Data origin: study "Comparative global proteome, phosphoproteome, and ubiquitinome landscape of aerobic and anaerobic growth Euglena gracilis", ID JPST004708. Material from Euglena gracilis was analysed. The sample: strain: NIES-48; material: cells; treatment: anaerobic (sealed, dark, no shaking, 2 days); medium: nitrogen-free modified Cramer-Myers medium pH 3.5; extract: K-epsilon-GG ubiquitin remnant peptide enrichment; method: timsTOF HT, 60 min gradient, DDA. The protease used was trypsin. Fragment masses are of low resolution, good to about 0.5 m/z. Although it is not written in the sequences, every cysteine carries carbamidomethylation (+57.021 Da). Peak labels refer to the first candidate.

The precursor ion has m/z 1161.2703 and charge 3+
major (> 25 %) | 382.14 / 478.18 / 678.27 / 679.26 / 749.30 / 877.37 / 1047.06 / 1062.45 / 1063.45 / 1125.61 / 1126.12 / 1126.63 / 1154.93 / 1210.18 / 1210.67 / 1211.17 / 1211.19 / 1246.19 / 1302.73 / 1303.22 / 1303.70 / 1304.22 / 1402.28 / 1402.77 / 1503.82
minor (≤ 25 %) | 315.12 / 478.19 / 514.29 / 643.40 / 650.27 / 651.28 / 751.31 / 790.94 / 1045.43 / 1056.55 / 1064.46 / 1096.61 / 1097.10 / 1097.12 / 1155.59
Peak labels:
b6	678.27
y24++	1210.67
b7	749.30
y25++	1246.19
b8	877.37
y20++	1047.06
y26++	1302.73
y22++	1125.61
b6 M+1	679.26
b4	478.18
y28++	1402.28
b10	1062.45
precursor-H2O+++	1154.93
y6	643.40
b3	315.12
y10++	514.29
y15++	790.94
a6	650.27
y31+++	1056.55
y21++	1096.61
b10-NH3	1045.43
Rank 1: GAWYEAAQNAGIGVNEVAVFTAAYGVVEVARGLK as its M+1 isotope
P(correct): 0.50
Not ruled out: GAWYEAAQNAGIGVN[+0.9840]EVAVFTAAYGVVEVARGLK (prob. 0.15); GAWYEAAQN[+0.9840]AGIGVNEVAVFTAAYGVVEVARGLK (prob. 0.05); something unlisted (prob. 0.30)